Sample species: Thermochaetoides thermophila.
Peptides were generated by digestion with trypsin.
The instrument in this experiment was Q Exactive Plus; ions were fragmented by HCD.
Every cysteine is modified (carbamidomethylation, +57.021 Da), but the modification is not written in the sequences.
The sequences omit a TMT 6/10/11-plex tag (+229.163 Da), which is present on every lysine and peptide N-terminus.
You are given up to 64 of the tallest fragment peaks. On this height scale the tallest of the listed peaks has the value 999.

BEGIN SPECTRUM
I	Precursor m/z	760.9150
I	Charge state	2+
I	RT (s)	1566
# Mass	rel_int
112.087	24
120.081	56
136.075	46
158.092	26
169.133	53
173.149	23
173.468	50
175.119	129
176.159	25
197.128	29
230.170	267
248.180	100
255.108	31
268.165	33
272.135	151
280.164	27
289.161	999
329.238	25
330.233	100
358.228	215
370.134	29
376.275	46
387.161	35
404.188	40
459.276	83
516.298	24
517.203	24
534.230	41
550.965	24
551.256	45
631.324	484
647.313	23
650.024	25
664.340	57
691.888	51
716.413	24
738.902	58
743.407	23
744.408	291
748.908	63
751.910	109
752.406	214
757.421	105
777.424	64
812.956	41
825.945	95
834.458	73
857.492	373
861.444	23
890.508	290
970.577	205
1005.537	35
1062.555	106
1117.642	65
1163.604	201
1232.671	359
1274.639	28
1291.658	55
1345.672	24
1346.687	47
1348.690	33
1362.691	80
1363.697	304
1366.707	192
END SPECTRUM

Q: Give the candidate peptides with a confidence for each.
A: QTGDILLFDNR (prob. 0.99)

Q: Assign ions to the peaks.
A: y1+ at 175.12, y2+ at 289.16, y3+ at 404.19, y4+ at 551.26, y5+ at 664.34, y6+ at 777.42, y7+ at 890.51, y8+ at 1005.54, y9+ at 1062.56, y10+ at 1163.60, b1+ at 358.23, b2+ at 459.28, b3+ at 516.30, b4+ at 631.32, b5+ at 744.41, b6+ at 857.49, b7+ at 970.58, b8+ at 1117.64, b9+ at 1232.67, y1-NH3+ at 158.09, y2-NH3+ at 272.14, y3-NH3+ at 387.16, y4-NH3+ at 534.23, y5-NH3+ at 647.31, a1+ at 330.23, a5+ at 716.41, prec-H2O++ at 751.91, prec-NH3++ at 752.41, imm(R-NH3) at 112.09, imm(F) at 120.08, intact tag at 230.17

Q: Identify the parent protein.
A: Coatomer subunit zeta (CTHT_0057140, G0SCG5, Chaetomium thermophilum), residues 66 to 76.

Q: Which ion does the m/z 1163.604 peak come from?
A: The annotation at m/z 1163.604 is y10+, which stands for the last 10 residues (TGDILLFDNR), charge 1+.

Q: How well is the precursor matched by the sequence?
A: The calculated m/z is 760.9171, so the error is -2.8 ppm.